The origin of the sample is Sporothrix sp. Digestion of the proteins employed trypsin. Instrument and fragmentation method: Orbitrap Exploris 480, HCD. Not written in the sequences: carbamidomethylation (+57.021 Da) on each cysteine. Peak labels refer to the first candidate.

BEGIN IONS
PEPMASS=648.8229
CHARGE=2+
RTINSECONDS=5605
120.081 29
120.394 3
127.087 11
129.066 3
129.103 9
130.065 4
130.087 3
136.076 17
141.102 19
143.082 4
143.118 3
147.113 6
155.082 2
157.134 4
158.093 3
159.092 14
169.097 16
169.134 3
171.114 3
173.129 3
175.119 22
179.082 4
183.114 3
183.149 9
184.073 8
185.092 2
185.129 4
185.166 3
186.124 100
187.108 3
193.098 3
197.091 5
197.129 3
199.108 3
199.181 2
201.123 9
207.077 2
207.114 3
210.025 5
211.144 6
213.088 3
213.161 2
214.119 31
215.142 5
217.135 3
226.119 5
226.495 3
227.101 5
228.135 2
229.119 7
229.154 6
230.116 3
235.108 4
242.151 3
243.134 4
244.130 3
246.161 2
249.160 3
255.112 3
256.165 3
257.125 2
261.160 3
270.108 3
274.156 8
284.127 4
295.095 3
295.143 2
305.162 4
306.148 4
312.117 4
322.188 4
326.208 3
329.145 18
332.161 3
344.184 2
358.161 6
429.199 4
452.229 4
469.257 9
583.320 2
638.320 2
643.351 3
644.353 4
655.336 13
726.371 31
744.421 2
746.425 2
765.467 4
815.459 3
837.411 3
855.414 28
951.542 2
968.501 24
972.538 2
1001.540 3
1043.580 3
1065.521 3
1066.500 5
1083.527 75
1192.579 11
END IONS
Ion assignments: 175.12 -> y1+, 322.19 -> y2+, 469.26 -> y3+, 655.34 -> y4+, 726.37 -> y5+, 855.41 -> y6+, 968.50 -> y7+, 1083.53 -> y8+, 214.12 -> b2+, 329.15 -> b3+, 158.09 -> y1-NH3+, 305.16 -> y2-NH3+, 452.23 -> y3-NH3+, 837.41 -> y6-H2O+, 1065.52 -> y8-H2O+, 1066.50 -> y8-NH3+, 197.09 -> b2-NH3+, 312.12 -> b3-NH3+, 186.12 -> a2+, 201.12 -> int. DL-CO, 229.12 -> int. DL, 243.13 -> int. LE, 295.14 -> int. FF, 358.16 -> int. DLE, 429.20 -> int. DLEA, 120.08 -> immonium F, 159.09 -> immonium W
Peptide: NVDLEAWFFR [99%]
Modifications: none; Calculated mass: 1295.6299 Da; Mass error: +1.1 ppm; Intensity explained: 59%; Cleavages seen: 8 of 9; Precursor neutral mass: 1295.631 Da